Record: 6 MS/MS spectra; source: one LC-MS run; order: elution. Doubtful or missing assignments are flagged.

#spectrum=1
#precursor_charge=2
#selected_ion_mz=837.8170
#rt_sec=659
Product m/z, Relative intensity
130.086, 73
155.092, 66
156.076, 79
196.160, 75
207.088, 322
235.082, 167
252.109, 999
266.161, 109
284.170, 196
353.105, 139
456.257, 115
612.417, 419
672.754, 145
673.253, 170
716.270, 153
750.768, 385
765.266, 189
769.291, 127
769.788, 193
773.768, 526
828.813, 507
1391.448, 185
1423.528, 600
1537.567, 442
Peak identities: none made
Candidate: none found

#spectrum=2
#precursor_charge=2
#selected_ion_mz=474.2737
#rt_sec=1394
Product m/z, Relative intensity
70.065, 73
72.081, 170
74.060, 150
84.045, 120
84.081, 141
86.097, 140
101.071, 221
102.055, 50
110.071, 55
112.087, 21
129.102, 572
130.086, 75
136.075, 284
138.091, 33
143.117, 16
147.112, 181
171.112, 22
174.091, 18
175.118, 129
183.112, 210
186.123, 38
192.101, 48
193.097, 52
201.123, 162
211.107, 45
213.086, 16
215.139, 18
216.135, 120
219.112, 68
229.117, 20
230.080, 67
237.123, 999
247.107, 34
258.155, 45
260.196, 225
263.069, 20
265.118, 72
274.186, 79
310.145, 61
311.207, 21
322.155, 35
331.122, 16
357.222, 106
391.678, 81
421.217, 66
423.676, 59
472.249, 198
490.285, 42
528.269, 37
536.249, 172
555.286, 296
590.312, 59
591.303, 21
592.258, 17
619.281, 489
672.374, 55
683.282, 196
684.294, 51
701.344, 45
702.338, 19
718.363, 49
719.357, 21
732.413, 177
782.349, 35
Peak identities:
147.112	y(1)
260.196	y(2)
490.285	y(4)
732.413	y(6)
216.135	b(2)
129.102	y(1)-H2O
130.086	y(1)-NH3
311.207	b(3)-H2O
74.060	immonium T
84.045	immonium E-H2O
84.081	immonium K-NH3
86.097	immonium L/I
102.055	immonium E
Candidate: SKIETEIK - moderate, 65%

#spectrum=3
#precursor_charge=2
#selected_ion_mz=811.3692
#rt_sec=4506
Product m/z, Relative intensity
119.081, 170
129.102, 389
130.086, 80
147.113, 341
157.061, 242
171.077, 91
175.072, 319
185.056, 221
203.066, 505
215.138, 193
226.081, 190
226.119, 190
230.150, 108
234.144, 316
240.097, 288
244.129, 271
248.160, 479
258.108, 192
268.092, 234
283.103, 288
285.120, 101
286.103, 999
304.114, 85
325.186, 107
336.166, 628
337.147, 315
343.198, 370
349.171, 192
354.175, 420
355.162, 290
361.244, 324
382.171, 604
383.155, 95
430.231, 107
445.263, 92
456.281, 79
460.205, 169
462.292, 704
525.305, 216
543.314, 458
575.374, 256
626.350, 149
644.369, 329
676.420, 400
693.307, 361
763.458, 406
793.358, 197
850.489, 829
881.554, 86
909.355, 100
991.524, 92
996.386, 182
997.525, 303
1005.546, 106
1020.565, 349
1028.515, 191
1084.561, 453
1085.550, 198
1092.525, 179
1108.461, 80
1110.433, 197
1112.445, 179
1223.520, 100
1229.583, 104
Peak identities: none made
Candidate: not identified

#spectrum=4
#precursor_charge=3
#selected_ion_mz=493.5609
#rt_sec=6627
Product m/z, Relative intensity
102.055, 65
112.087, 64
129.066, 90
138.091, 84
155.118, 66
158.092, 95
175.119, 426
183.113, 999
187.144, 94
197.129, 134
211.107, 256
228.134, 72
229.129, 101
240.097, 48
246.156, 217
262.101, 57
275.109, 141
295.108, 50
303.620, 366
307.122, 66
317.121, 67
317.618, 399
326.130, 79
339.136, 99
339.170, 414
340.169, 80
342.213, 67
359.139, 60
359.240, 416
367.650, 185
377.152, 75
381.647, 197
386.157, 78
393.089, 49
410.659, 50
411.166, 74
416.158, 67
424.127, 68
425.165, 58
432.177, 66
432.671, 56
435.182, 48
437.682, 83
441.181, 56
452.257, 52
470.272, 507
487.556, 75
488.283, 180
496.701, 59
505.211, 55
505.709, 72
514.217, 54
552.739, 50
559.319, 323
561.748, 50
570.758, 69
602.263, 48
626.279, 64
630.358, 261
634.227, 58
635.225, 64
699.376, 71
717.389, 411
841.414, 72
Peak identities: none made
Candidate: unidentified

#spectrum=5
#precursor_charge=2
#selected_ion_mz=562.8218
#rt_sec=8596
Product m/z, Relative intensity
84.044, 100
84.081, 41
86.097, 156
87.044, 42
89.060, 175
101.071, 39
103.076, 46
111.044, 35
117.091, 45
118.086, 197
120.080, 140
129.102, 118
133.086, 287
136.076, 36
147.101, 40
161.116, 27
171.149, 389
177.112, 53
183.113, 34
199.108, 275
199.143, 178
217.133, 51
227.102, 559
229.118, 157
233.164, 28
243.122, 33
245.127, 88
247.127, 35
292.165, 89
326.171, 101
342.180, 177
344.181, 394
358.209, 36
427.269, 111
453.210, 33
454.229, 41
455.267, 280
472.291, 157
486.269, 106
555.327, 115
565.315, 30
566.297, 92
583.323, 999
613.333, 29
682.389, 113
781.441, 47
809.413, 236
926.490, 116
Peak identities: none made
Candidate: not identified

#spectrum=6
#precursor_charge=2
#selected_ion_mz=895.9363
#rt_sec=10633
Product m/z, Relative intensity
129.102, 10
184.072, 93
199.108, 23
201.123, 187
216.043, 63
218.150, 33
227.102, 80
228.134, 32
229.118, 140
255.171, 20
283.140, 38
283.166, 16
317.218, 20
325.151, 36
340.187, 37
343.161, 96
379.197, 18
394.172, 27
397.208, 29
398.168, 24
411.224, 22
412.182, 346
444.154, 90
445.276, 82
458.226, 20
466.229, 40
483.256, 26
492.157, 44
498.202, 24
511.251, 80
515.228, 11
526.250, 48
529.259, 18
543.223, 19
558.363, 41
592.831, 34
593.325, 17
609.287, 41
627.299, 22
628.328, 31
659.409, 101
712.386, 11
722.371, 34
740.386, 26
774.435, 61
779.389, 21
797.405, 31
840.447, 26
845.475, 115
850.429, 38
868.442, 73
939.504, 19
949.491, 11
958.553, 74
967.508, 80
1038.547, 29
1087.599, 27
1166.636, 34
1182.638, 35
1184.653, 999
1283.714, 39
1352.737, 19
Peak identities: none made
Candidate: no reliable match

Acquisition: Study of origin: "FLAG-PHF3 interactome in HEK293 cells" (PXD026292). Source species: Homo sapiens. Digestion enzyme: trypsin. The instrument was Q Exactive, and the fragmentation method was HCD.